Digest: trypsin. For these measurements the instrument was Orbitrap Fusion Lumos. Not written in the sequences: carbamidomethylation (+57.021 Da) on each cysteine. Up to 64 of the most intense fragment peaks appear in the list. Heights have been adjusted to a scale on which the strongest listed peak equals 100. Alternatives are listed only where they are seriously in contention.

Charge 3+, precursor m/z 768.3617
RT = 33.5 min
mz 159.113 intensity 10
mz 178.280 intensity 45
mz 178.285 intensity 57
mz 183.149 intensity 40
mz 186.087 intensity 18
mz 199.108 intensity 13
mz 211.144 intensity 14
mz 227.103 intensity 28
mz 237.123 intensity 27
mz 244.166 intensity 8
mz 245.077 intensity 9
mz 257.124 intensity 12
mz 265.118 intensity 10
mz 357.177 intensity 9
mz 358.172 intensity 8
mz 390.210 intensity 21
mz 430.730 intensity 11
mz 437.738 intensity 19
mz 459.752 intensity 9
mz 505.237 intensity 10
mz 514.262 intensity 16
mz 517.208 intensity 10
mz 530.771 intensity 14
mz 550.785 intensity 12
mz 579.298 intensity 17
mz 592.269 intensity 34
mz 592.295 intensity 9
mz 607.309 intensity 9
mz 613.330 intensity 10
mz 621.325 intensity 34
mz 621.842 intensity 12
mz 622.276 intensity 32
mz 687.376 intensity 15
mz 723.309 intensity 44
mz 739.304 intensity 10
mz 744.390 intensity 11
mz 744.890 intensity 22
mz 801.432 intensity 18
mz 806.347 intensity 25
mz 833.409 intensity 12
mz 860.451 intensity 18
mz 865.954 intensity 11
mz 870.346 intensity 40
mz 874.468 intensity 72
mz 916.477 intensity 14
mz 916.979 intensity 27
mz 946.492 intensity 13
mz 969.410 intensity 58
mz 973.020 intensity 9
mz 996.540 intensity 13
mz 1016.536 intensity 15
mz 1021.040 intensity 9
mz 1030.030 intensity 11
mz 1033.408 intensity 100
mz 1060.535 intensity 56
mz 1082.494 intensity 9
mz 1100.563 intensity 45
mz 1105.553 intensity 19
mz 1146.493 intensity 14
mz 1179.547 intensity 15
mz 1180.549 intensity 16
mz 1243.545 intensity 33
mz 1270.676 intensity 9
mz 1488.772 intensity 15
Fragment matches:
mz,ion
390.210,y4
505.237,y5
592.269,y6
723.309,y7
870.346,y8
1033.408,y9
517.208,y9++
1146.493,y10
1243.545,y11
622.276,y11++
833.409,b7
946.492,b8
1060.535,b9
530.771,b9++
579.298,b10++
1270.676,b11
806.347,y8-CH4SO
969.410,y9-CH4SO
1082.494,y10-CH4SO
1179.547,y11-CH4SO
996.540,b9-CH4SO
357.177,int EIN
1180.549,y11-CH4SO 13C
Candidates, best first:
- LM[+15.9949]KSLDEINPIYM[+15.9949]MSDSGAR [45%]
- LM[+15.9949]KSLDELNPIYM[+15.9949]MSDSGAR [45%]
- LM[+15.9949]KSLDEINPIYMM[+15.9949]SDSGAR [5%]
Precursor neutral mass: 2302.063 Da